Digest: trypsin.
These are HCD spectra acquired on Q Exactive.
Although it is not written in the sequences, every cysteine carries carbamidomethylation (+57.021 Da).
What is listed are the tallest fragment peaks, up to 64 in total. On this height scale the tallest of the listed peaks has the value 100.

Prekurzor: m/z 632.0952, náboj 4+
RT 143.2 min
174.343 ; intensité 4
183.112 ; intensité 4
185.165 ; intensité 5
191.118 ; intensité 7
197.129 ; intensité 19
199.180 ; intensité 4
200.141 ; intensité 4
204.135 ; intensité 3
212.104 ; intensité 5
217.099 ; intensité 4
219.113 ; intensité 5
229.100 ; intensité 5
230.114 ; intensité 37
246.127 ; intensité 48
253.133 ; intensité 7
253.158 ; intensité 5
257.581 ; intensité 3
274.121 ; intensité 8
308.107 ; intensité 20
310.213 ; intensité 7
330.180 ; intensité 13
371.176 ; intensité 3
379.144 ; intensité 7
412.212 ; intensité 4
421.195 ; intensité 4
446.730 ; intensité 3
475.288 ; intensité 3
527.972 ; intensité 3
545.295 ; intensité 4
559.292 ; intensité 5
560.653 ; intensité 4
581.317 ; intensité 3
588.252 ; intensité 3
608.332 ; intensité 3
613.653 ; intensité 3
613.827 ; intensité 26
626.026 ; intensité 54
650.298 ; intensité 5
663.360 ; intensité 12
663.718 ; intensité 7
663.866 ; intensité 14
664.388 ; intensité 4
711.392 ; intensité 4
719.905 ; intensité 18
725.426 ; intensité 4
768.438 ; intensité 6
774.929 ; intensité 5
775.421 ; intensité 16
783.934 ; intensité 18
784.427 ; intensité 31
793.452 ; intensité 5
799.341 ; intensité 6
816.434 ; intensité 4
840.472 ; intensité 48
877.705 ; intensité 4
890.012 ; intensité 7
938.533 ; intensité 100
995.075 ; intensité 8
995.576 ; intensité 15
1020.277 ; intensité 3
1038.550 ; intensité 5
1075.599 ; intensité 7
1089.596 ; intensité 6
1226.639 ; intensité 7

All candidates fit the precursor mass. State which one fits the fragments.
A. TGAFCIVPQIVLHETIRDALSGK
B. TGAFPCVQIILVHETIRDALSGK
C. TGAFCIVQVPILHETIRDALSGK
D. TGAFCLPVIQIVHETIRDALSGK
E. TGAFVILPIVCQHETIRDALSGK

D; TGAFCLPVIQIVHETIRDALSGK.

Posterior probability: 99%
Marked peaks:
191.118 int AF-CO
197.129 int PV
204.135 y2
212.104 b3-H2O
219.113 int AF
230.114 b3
246.127 int CL-CO
274.121 int CL
308.107 int FC
310.213 int LPV
371.176 int CLP
379.144 int AFC
475.288 y5
545.295 y10++
560.653 y15+++
613.827 y11++
626.026 y17+++
650.298 b6
663.360 y12++
663.718 y18+++
663.866 y12++ M+1
711.392 y13-NH3++
719.905 y13++
774.929 y14-H2O++
775.421 y14-NH3++
783.934 y14++
840.472 y15++
890.012 y16++
938.533 y17++
995.075 y18++
995.576 y18++ M+1
1089.596 y10
1226.639 y11